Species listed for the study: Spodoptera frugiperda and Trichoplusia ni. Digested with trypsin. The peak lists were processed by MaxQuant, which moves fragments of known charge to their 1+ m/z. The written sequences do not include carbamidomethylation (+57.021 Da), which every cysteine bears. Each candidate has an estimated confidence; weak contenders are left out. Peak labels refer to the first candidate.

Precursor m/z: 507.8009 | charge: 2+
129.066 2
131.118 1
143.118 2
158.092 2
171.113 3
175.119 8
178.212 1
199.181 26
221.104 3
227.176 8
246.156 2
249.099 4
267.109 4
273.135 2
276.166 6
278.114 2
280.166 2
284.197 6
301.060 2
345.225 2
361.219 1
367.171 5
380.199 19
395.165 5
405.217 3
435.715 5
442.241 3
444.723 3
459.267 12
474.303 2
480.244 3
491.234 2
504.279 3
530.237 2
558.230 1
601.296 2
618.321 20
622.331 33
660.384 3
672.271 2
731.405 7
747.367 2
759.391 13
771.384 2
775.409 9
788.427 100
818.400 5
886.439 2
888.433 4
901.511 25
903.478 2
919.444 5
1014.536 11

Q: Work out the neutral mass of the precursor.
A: 1013.587 Da, calculated as (m/z − 1.00728) × 2.

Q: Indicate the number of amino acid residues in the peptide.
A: Its length is 9 residues.

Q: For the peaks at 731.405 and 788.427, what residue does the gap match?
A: gap=57.022; residue=glycine (G); residue mass=57.021

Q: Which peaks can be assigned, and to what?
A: y_1 +R (175.119), y_2 +T (276.166), y_4 +VE (504.279), y_5 +N (618.321), y_6 +L (731.405), y_7 +G (788.427), y_8 +L (901.511), b_2 +IL (227.176), b_3 +G (284.197), y_1-NH3 (158.092), y_5-NH3 (601.296), a_2 (199.181), internal LG-CO (143.118), internal LG (171.113)

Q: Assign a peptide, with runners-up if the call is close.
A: ILGLNVETR
Conf.: 0.99